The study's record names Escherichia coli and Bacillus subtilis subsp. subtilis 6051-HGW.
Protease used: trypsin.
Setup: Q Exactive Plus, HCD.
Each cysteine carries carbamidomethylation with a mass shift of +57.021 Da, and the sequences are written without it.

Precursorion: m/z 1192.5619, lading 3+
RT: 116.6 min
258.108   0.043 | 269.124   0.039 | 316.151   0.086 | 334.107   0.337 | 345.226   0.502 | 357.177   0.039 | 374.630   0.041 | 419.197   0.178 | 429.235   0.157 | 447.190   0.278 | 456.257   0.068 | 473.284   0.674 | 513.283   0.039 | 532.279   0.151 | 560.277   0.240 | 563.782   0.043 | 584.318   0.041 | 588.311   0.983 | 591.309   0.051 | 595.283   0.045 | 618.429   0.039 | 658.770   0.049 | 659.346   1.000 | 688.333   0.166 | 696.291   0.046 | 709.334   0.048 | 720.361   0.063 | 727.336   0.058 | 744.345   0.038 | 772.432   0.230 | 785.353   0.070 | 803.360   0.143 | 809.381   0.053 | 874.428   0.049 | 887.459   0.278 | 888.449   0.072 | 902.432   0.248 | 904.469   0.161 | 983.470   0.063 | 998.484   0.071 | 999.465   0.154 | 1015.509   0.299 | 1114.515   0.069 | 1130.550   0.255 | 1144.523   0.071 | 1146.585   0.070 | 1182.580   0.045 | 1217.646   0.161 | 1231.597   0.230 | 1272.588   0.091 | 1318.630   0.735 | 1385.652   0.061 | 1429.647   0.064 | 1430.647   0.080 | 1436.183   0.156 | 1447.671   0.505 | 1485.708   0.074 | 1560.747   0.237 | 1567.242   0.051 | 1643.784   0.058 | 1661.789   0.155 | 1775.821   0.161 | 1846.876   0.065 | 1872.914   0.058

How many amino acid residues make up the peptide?
It has 32 residues.

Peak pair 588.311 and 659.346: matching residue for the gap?
Observed difference: 71.035. Matching residue: alanine (A). Residue mass: 71.037.

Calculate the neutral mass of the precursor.
3574.664 Da, obtained as 3 × (m/z − 1.00728).

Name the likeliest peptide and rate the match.
MSDLLQDVNQQLDQTANTLESTDQDIAN(+0.98)QIRG
Certainty: firm, 98%

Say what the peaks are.
659.346	y6
588.311	y5
1318.630	y12
473.284	y4
1447.671	y13
345.226	y3
334.107	b3
1015.509	y9
887.459	y8
447.190	b4
1130.550	y10
902.432	b8
560.277	b5
1560.747	y14
772.432	y7
1231.597	y11
419.197	a4
688.333	b6
1775.821	y16
429.235	SDLL internal
1436.183	y26-NH3++
1661.789	y15
532.279	a5
803.360	b7
1272.588	b11
316.151	SDL internal
1430.647	y13-NH3
1144.523	b10
998.484	y9-NH3
785.353	b7-H2O
456.257	y4-NH3
1846.876	y17
1429.647	y13-H2O
1385.652	b12
1643.784	y15-H2O
874.428	a8
357.177	LQD internal

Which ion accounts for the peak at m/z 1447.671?
Assignment for m/z 1447.671: y13, i.e. the last 13 residues (ESTDQDIANQIRG), charge 1+.

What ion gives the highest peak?
At m/z 659.346 the ion is y6, which denotes the last 6 residues (ANQIRG), charge 1+.